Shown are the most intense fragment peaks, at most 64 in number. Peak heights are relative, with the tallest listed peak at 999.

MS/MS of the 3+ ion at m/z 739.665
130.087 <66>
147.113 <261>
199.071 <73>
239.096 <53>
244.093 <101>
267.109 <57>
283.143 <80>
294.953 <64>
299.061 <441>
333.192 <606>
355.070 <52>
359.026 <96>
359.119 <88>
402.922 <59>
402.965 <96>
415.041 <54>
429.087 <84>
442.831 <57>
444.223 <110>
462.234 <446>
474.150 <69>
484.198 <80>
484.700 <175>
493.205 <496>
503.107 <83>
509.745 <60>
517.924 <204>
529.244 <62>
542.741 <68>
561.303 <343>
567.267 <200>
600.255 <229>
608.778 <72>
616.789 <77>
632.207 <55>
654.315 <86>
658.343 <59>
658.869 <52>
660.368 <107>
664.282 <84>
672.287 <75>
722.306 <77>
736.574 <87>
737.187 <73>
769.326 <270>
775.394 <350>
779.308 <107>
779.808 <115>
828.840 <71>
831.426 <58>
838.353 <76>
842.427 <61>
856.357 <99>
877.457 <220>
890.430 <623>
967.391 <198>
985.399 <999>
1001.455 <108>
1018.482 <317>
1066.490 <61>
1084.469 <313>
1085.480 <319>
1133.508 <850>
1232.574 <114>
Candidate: LMHNASDSEVDQDDVVEWK
Confidence: high
Lower-ranked matches: none found
Modifications: none | Elemental formula: C93H141N25O36S | Calculated monoisotopic mass: 2215.9692 Da | Intensity explained: 76% | Neutral mass: 2215.973 Da | Order not fixed by the main ion series: L1-A5, S6-D7
Peak identities: 130.087 y1-17, 147.113 y1, 244.093 internal DQ, 333.192 y2, 359.119 internal DQD, 444.223 y3-18, 462.234 y3, 484.198 b9-18^2+, 484.700 b9-17^2+, 493.205 b9^2+, 509.745 y8^2+, 542.741 b10^2+, 561.303 y4, 567.267 b5, 600.255 b11^2+, 616.789 y10^2+, 660.368 y5, 664.282 b12^2+, 769.326 b7, 775.394 y6, 779.308 b14^2+, 779.808 b14^2+ 13C, 828.840 b15^2+, 838.353 b8-18, 856.357 b8, 890.430 y7, 967.391 b9-18, 985.399 b9, 1001.455 y8-17, 1018.482 y8, 1084.469 b10, 1085.480 b10 13C, 1133.508 y9, 1232.574 y10

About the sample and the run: The sample was obtained from Homo sapiens. Protease: trypsin. Fragmented by HCD.